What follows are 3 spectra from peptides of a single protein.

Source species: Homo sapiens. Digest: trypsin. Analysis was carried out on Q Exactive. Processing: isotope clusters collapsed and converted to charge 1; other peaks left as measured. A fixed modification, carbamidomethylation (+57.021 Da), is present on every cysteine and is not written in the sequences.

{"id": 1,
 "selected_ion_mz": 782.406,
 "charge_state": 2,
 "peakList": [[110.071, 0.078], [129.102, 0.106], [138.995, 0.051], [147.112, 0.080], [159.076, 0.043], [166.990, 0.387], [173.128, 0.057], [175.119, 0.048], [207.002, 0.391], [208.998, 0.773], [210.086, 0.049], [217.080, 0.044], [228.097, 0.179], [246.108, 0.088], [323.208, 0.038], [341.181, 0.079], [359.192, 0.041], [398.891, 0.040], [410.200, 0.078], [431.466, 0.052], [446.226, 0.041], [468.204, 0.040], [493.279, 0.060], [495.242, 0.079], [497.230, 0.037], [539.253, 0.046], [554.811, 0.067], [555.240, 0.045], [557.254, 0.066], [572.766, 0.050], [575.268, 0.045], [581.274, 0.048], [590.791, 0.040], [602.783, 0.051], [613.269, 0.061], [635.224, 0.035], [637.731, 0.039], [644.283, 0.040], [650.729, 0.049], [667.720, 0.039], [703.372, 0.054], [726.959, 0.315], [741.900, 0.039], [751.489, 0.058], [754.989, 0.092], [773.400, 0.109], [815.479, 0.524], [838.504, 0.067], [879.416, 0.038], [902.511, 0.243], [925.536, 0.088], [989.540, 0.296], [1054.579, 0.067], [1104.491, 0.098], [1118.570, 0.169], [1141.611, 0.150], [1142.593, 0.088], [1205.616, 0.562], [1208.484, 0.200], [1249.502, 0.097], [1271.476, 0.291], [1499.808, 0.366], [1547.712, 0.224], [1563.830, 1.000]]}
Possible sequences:
1. ASSLSESSPPKAM[+15.9949]KK	0.99
Peak identities:
147.11: y1+
493.28: y4+
815.48: y7+
902.51: y8+
989.54: y9+
1205.62: y11+
703.37: y13++
159.08: b2+
246.11: b3+
359.19: b4+
446.23: b5+
575.27: b6+
129.10: y1-H2O+
1141.61: y11-CH4SO+
228.10: b3-H2O+
341.18: b4-H2O+
557.25: b6-H2O+
644.28: b7-H2O+
773.40: precursor-H2O++
323.21: PPK internal

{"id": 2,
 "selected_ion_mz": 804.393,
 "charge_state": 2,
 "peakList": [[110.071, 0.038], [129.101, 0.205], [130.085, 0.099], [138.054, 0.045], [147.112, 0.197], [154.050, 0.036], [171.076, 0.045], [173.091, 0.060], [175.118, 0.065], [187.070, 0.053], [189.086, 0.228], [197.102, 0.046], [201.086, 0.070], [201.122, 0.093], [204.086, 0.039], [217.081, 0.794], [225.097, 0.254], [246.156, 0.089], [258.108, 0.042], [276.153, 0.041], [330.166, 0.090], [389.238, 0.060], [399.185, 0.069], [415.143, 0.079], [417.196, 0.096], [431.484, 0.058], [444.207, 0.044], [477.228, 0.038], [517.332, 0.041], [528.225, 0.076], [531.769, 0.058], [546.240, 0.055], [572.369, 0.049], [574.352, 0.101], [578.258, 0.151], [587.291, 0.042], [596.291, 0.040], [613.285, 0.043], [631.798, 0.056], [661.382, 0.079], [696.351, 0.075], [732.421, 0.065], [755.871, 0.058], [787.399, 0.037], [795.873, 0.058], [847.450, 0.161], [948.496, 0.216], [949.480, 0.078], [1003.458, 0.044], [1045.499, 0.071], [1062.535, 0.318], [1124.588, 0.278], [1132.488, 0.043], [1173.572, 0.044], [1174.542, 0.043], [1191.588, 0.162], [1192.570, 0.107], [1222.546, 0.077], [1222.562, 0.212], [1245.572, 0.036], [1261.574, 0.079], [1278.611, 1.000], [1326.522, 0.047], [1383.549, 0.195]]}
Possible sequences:
1. SEISENTDASGKIEK	0.99
Peak identities:
147.11: y1+
276.15: y2+
389.24: y3+
517.33: y4+
574.35: y5+
661.38: y6+
732.42: y7+
847.45: y8+
948.50: y9+
1062.54: y10+
531.77: y10++
1191.59: y11+
596.29: y11++
1278.61: y12+
696.35: y13++
217.08: b2+
330.17: b3+
417.20: b4+
546.24: b5+
129.10: y1-H2O+
130.09: y1-NH3+
1045.50: y10-NH3+
1173.57: y11-H2O+
1174.54: y11-NH3+
587.29: y11-H2O++
1261.57: y12-NH3+
399.19: b4-H2O+
528.23: b5-H2O+
189.09: a2+
795.87: precursor-NH3++
187.07: DA internal
201.12: IS internal
444.21: ISEN internal

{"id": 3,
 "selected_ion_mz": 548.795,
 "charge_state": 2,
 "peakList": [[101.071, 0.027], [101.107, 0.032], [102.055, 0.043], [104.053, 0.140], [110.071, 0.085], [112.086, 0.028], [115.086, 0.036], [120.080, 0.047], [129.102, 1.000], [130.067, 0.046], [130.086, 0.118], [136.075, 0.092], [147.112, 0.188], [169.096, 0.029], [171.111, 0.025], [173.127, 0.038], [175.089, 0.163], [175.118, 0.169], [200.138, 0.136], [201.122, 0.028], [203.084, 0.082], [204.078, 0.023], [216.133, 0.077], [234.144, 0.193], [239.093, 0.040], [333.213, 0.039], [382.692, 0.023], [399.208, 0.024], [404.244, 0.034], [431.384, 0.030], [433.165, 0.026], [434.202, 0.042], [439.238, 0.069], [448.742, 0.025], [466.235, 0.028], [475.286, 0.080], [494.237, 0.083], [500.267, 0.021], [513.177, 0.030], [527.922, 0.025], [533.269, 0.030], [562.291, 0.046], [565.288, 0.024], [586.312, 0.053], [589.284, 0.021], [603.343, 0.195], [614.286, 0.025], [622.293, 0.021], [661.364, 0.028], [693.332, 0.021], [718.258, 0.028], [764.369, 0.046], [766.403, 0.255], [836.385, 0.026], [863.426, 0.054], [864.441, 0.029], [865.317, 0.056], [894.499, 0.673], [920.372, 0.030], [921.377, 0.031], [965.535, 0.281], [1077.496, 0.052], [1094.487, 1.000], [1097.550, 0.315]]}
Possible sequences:
1. MAKYQAAVSK	0.99
Peak identities:
147.11: y1+
234.14: y2+
333.21: y3+
404.24: y4+
475.29: y5+
603.34: y6+
766.40: y7+
894.50: y8+
965.54: y9+
203.08: b2+
494.24: b4+
622.29: b5+
693.33: b6+
764.37: b7+
382.69: b7++
863.43: b8+
129.10: y1-H2O+
130.09: y1-NH3+
216.13: y2-H2O+
586.31: y6-NH3+
439.24: y8-NH3++
175.09: a2+
171.11: AV internal
200.14: AK internal
434.20: YQAA internal
101.07: imm(Q)
101.11: imm(K)
104.05: imm(M)
136.08: imm(Y)

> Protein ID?
LIM domain and actin-binding protein 1 (LIMA1, Q9UHB6).

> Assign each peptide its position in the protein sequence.
SEISENTDASGKIEK (175-189), MAKYQAAVSK (271-280), ASSLSESSPPKAMKK (367-381).

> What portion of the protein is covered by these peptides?
5% (40 of 759 residues).